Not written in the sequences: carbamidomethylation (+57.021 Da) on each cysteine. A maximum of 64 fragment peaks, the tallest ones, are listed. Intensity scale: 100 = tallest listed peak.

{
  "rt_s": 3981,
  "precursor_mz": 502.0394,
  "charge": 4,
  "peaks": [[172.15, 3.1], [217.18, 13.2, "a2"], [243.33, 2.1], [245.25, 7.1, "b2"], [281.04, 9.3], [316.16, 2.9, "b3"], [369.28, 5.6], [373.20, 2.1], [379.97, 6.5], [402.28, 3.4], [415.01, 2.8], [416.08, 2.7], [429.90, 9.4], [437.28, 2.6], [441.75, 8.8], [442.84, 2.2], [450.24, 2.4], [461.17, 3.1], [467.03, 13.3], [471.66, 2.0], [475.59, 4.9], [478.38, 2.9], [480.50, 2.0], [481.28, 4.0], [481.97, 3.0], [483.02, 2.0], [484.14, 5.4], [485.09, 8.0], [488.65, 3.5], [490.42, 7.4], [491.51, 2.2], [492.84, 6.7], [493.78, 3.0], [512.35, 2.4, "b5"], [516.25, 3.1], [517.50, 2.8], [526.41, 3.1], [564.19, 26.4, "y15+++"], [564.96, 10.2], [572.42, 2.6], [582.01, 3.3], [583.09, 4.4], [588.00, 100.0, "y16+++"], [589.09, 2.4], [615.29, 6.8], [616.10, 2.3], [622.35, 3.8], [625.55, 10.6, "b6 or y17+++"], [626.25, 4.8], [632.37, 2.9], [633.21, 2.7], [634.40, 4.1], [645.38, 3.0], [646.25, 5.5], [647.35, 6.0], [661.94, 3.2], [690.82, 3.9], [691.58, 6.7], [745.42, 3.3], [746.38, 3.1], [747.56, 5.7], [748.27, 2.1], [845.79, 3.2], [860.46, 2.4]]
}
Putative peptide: MIAPVLSEIAKDYEGKLK - 99%
Mods: none | Molecular formula: C91H153N21O27S | Calculated monoisotopic mass: 2004.0965 Da | Precursor mass error: +15.9 ppm | Explained intensity: 40% | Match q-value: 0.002

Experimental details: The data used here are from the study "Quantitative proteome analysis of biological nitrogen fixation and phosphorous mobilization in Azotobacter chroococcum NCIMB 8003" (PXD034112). Digestion enzyme: trypsin. MS/MS on Orbitrap Fusion, fragmentation by CID. Fragment masses are of low resolution, good to about 0.5 m/z.